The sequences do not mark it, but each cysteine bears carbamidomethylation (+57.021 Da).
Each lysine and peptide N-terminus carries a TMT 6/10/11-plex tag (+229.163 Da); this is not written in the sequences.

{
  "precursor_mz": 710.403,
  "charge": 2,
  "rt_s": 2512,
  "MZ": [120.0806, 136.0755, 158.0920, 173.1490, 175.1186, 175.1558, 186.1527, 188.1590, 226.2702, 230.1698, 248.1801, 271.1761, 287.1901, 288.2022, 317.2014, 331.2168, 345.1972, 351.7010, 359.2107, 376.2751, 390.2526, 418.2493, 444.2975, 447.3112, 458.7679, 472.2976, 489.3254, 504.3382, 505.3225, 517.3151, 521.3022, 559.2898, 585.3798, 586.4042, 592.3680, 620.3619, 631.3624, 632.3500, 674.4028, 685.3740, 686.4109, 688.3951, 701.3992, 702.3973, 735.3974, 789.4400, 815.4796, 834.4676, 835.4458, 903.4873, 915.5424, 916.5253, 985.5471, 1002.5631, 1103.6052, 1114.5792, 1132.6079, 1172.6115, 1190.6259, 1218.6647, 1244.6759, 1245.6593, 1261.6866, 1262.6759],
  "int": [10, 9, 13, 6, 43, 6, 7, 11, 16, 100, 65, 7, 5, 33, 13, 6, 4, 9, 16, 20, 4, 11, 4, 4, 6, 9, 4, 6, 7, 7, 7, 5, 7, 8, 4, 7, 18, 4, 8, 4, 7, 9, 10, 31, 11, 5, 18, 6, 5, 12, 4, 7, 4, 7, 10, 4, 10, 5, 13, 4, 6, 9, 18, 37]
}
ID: STVNALTSELR
Confidence in the match: 99%
Molecular formula: C57[13C]4H107N16[15N]O21; Monoisotopic mass: 1418.7932 Da; Share of listed intensity explained: 49%; From protein: Rootletin (CROCC, Q5TZA2); Protein positions: 1108-1118; Species: Homo sapiens; Neutral mass: 1418.791 Da; Order not fixed by the main ion series: S8-E9
Fragment assignments:
y1: 175.12
y2: 288.20
y7: 789.44
y8: 903.49
y9: 1002.56
y10: 1103.61
b1: 317.20
b2: 418.25
b3: 517.32
b4: 631.36
b5: 702.40
b6: 815.48
b7: 916.53
b9: 1132.61
y1-NH3: 158.09
y2-NH3: 271.18
b5-NH3: 685.37
b8-H2O: 985.55
a2: 390.25
a3: 489.33
a5: 674.40
precursor-H2O²⁺: 701.40
intact tag: 230.17

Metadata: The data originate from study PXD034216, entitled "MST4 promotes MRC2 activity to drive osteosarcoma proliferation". The sample is from Homo sapiens. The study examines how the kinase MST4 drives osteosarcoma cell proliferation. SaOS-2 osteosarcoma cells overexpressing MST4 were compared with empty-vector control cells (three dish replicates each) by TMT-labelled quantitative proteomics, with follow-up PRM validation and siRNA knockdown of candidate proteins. The sample: strain: SaOS-2; material: osteosarcoma cells; tmt mix: MST4 overexpression and empty vector control, three replicates each. The peptides result from digestion with trypsin. Acquisition details: instrument Orbitrap Fusion, fragmentation HCD.